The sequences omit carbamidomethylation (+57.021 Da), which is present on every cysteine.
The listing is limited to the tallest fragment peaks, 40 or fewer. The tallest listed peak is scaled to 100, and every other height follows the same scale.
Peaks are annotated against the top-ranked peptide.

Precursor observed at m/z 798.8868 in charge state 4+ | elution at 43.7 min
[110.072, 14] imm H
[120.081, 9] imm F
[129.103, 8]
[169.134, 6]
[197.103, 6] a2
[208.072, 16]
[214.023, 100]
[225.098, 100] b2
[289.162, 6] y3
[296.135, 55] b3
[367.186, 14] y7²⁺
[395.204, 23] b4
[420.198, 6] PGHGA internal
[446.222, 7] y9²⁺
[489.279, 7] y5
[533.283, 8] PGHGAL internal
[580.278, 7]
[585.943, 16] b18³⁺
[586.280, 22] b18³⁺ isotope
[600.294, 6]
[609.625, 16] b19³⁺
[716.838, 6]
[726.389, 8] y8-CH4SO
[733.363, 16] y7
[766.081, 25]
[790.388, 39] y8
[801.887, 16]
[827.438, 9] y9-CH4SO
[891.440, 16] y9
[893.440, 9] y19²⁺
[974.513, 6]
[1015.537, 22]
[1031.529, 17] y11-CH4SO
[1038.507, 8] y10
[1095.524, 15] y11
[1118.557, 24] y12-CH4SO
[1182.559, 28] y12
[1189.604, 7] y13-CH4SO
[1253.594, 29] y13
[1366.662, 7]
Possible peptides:
#1 SHAVGTAGDM(+15.99)HTLLPGHGALASGFTGPM(+15.99)SLGGR: 0.90
Modifications: oxidation on M10 and oxidation on M28 | Molecular formula: C135H214N42O44S2 | Precursor error: -1.9 ppm | Intensity explained: 70% | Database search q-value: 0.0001 | Neutral mass: 3191.518 Da | Order taken from the database: S1-H2, G5-L14, P15-G18, P27-M28, S29-L30, G31-R33

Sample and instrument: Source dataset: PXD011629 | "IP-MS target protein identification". Recorded for this sample: material: SDS-PAGE gel band of immunoprecipitate; treatment: immunoprecipitation with monoclonal antibody; extract: antibody pull-down, in-gel digest. Protease: trypsin. The technique used to fragment the peptides was HCD.